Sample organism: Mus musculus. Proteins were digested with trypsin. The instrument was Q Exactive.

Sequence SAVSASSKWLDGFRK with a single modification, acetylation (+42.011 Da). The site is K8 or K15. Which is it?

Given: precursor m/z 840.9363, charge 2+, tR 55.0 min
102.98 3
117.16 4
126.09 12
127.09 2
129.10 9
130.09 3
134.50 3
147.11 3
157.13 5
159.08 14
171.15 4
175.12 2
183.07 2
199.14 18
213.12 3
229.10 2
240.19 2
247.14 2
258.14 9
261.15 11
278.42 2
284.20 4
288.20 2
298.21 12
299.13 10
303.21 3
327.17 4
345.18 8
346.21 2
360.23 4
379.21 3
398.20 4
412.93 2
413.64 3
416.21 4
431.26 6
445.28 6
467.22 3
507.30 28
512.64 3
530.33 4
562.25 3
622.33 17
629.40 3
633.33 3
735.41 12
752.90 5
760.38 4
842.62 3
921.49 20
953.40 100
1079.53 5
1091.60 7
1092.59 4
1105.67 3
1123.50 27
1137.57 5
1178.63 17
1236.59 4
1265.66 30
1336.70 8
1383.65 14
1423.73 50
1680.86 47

The position is K8, as in SAVSASSK(ac)WLDGFRK. K8 accounts for y4+ at 507.30, y5+ at 622.33 and y7+ at 921.49, which K15 cannot do.

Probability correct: 0.99
Interpreted peaks: 147.11 [y1+]; 303.21 [y2+]; 507.30 [y4+]; 622.33 [y5+]; 735.41 [y6+]; 921.49 [y7+]; 1091.60 [y8+]; 1178.63 [y9+]; 1265.66 [y10+]; 633.33 [y10++]; 1336.70 [y11+]; 1423.73 [y12+]; 159.08 [b2+]; 258.14 [b3+]; 345.18 [b4+]; 416.21 [b5+]; 760.38 [b8+]; 129.10 [y1-H2O+]; 130.09 [y1-NH3+]; 752.90 [y13-H2O++]; 327.17 [b4-H2O+]; 398.20 [b5-H2O+]; 1680.86 [prec+]; 126.09 [imm. K(ac)-NH3]